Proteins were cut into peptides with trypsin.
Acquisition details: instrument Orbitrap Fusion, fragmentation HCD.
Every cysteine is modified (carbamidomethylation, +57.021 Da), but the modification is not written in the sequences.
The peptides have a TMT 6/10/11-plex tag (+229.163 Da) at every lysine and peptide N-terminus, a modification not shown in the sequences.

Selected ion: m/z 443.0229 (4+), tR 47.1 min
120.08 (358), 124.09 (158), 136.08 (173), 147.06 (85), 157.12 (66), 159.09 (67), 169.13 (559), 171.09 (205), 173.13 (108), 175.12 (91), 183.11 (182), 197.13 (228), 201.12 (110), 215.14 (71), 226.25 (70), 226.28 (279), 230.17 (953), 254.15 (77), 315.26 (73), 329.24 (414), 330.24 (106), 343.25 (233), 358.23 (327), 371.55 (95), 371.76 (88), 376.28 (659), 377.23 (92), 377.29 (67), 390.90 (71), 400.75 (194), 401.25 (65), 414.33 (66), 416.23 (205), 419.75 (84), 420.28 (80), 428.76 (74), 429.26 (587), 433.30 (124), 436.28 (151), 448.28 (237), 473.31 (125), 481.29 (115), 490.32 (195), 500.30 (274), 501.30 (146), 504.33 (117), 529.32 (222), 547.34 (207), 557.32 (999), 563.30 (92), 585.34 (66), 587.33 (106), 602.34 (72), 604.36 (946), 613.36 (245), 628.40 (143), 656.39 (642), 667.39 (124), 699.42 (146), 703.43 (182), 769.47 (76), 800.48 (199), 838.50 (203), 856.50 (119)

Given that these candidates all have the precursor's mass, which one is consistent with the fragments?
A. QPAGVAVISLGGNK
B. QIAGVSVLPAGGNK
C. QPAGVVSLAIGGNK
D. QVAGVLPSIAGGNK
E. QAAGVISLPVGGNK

Result: E, QAAGVISLPVGGNK. Compare the matched b and y ions: 5 for A, 5 for B, 5 for C, 5 for D and 14 for E.

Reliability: firm
Annotation: 169.13 = internal-PV-CO, 173.13 = internal-IS-CO, 183.11 = internal-IS-H2O, 197.13 = internal-PV, 201.12 = internal-IS, 230.17 = tag ion, 254.15 = internal-PVG, 330.24 = a1, 358.23 = b1, 376.28 = y1, 400.75 = y6^2, 429.26 = b2, 490.32 = y2, 500.30 = b3, 547.34 = y3, 557.32 = b4, 587.33 = y4-NH3, 604.36 = y4, 628.40 = a5, 656.39 = b5, 703.43 = y5, 769.47 = b6, 800.48 = y6, 838.50 = b7-H2O, 856.50 = b7